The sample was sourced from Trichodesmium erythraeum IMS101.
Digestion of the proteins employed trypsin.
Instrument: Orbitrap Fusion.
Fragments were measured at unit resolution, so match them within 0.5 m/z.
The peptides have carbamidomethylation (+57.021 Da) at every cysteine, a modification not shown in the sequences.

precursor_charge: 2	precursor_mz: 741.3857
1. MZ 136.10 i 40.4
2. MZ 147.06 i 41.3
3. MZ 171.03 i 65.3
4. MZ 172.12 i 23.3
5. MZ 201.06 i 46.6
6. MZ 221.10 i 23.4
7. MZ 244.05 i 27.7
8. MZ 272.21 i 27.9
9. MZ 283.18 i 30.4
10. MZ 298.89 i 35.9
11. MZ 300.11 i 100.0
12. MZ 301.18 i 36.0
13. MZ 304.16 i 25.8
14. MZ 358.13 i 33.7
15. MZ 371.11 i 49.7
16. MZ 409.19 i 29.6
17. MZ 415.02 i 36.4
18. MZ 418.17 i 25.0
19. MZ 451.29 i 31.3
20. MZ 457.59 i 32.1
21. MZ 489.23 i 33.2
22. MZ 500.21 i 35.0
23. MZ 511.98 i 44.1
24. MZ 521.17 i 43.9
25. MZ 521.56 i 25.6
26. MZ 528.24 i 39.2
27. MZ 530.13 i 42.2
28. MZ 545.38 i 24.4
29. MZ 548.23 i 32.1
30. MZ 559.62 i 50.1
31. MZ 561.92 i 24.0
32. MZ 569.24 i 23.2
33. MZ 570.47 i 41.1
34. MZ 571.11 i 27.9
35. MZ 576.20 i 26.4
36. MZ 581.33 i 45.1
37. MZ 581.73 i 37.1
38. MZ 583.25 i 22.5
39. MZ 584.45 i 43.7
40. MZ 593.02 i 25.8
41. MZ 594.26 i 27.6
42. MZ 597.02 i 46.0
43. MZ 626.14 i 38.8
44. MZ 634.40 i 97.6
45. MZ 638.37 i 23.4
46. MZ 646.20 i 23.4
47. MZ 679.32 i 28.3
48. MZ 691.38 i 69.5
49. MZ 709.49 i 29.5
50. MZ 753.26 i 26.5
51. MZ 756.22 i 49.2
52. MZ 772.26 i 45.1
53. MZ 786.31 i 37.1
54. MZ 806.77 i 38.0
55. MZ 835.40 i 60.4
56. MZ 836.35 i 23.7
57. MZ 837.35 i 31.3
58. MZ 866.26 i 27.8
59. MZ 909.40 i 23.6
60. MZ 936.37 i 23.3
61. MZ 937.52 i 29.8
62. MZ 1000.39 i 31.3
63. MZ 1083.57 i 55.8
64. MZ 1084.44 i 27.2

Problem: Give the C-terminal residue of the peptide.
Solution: Lysine, i.e. K.

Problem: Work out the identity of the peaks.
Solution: y1 (147.06), y3 (409.19), y5 (594.26), y6 (691.38), y8 (835.40), y8++ (418.17), y9 (936.37), y10 (1083.57), b2 (171.03), b3 (300.11), y5-H2O (576.20), b5-H2O (528.24), a3 (272.21), imm. Y (136.10), y8 M+1 (836.35), y10 M+1 (1084.44)

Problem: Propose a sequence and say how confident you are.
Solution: VAEVFTGSPGQYVK (confidence 99%)

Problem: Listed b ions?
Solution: b2 and b3.